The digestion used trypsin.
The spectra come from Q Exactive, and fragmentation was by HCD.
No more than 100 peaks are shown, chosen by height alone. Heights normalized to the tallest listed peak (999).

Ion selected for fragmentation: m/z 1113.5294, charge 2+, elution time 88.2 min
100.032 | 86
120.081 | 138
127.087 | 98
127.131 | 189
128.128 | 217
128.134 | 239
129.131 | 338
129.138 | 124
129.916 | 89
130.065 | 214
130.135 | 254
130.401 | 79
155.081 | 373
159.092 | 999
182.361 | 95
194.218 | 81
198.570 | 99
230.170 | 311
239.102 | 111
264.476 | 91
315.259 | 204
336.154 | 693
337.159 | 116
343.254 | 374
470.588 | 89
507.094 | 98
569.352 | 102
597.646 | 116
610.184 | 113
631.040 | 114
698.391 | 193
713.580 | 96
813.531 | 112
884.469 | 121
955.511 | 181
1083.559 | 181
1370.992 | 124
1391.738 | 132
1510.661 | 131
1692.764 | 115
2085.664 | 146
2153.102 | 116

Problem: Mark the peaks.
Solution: 239.102 (y2 +GY), 336.154 (y3 +P), 343.254 (b1 +[TMT6plex]-L), 569.352 (b3 +PE), 698.391 (b4 +E), 884.469 (b5 +W), 955.511 (b6 +A), 1083.559 (b7 +Q), 1510.661 (y13-18), 315.259 (a1), 127.087 (internal-PG-28), 155.081 (internal-PG), 120.081 (F immonium), 159.092 (W immonium), 230.170 (intact tag), 127.131 (reporter), 128.128 (reporter), 128.134 (reporter), 129.131 (reporter), 129.138 (reporter), 130.135 (reporter), 337.159 (y3 isotope)

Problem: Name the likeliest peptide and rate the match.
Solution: [TMT6plex]-LPEEWAQWFGGSSWPGY
How sure: 99%
Other candidates: none

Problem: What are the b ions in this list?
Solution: b1, b3, b4, b5, b6 and b7.

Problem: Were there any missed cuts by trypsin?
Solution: No site was missed.

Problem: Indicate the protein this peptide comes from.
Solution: Heat shock protein beta-1 (HSPB1, G1T3V2), residues 39 to 55.

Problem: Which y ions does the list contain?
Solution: y2 and y3.